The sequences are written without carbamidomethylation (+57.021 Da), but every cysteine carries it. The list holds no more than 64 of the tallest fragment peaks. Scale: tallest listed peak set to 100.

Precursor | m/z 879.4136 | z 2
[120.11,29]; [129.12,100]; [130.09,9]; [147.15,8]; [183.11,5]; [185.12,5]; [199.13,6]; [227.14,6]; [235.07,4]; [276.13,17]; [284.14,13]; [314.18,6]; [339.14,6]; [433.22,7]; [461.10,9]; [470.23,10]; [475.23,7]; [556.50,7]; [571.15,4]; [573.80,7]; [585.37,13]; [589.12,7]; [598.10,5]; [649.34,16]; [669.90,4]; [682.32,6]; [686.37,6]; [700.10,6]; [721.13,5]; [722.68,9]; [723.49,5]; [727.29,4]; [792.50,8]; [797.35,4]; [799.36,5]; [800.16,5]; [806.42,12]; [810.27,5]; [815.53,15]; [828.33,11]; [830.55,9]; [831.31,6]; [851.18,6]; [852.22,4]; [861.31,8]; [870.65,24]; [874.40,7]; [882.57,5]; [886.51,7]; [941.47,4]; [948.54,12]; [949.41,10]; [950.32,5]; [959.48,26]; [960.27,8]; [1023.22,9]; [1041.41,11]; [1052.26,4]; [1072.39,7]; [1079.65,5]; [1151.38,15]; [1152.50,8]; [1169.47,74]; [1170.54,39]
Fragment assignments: 120.11 is F immonium, 129.12 is y1-H2O, 147.15 is y1, 199.13 is b2, 284.14 is y2, 314.18 is b3, 433.22 is a4, 461.10 is b4, 470.23 is y4, 571.15 is b5-H2O, 585.37 is y10++, 589.12 is b5, 649.34 is y11++, 686.37 is b6, 722.68 is y12++, 727.29 is y6, 799.36 is b7, 806.42 is b14++, 810.27 is y7-H2O, 828.33 is y7, 870.65 is parent-H2O++, 941.47 is y8-H2O, 959.48 is y8, 1072.39 is y9, 1169.47 is y10, 1170.54 is y10 M+1
Assignment: (pyro)-QSDFKPIMTEQGEHK
P(correct): 99%
Could also be: n/a
Calculated monoisotopic mass: 1756.8090 Da; Intensity explained: 62%; Bond coverage: 11 of 14

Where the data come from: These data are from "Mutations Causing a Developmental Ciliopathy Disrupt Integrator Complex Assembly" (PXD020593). Species listed for the study: Drosophila melanogaster and Homo sapiens. Conditions of this sample: strain: S2. The digest was prepared with trypsin. Measurements were performed with Orbitrap Fusion as the instrument. Fragment tolerance: 0.5 m/z.